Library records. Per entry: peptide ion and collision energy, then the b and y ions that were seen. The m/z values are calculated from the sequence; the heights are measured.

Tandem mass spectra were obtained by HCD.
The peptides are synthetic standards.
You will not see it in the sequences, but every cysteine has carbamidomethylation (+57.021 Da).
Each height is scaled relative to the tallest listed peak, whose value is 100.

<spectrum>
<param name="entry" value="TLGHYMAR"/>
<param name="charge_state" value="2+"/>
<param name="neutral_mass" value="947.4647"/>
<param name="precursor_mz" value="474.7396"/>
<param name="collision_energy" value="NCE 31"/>
<mz_values>175.119 215.139 246.156 272.160 339.163 367.674 377.197 409.219 424.216 540.260 572.283 677.319 734.340 847.424</mz_values>
<intensity_values>12.00 13.00 5.00 2.00 42.99 50.98 17.00 4.00 18.01 64.99 2.00 15.00 100.00 4.00</intensity_values>
<annotation>"y1+" "b2+" "y2+" "b3+" "y5++" "y6++" "y3+" "b4+" "y7++" "y4+" "b5+" "y5+" "y6+" "y7+"</annotation>
</spectrum>

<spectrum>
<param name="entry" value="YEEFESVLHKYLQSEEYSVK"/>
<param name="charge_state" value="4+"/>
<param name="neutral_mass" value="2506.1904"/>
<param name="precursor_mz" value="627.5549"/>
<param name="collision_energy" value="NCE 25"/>
<mz_values>147.113 293.113 422.156 496.277 504.256 541.951 603.984 623.304 625.319 628.300 646.998 687.351 696.021 739.035 754.362 755.880 782.050 812.422 841.394 861.957 905.473 969.452 969.994 1043.528</mz_values>
<intensity_values>4.35 45.65 6.52 4.35 4.35 4.35 6.52 28.27 6.52 32.62 6.52 4.35 32.62 100.00 4.35 19.57 43.48 15.22 13.05 4.35 10.87 4.35 8.70 2.17</intensity_values>
<annotation>"y1+" "b2+" "b3+" "y4+" "y12+++" "y13+++" "y15+++" "y10++" "y5+" "b15+++" "y16+++" "y11++" "y17+++" "y18+++" "y6+" "y12++" "y19+++" "y13++" "y7+" "y14++" "y15++" "y8+" "y16++" "y17++"</annotation>
</spectrum>

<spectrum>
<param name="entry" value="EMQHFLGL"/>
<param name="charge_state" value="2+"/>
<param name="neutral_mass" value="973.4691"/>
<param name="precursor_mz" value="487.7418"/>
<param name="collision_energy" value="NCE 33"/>
<mz_values>132.102 189.123 263.608 302.207 337.142 389.149 422.195 449.276 526.208 586.335 673.276 786.360 843.382</mz_values>
<intensity_values>100.00 100.00 3.33 8.33 6.67 5.00 3.33 3.33 36.67 3.33 26.66 6.67 8.33</intensity_values>
<annotation>"y1+" "y2+" "b4++" "y3+" "b5++" "b3+" "b7++" "y4+" "b4+" "y5+" "b5+" "b6+" "b7+"</annotation>
</spectrum>

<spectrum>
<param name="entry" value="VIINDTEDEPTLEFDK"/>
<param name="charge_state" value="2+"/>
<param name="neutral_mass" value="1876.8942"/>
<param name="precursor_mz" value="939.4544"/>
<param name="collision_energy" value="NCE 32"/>
<mz_values>147.113 213.160 262.140 326.244 409.208 440.287 538.251 555.314 651.335 656.361 752.383 849.435 900.431 978.478 1029.474 1093.505 1222.547 1323.595 1438.622 1552.665 1665.749</mz_values>
<intensity_values>8.00 100.00 15.00 9.00 32.01 3.00 30.00 4.00 16.00 1.00 5.00 87.99 2.00 25.00 2.00 36.01 27.00 27.00 25.00 32.01 15.00</intensity_values>
<annotation>"y1+" "b2+" "y2+" "b3+" "y3+" "b4+" "y4+" "b5+" "y5+" "b6+" "y6+" "y7+" "b8+" "y8+" "b9+" "y9+" "y10+" "y11+" "y12+" "y13+" "y14+"</annotation>
</spectrum>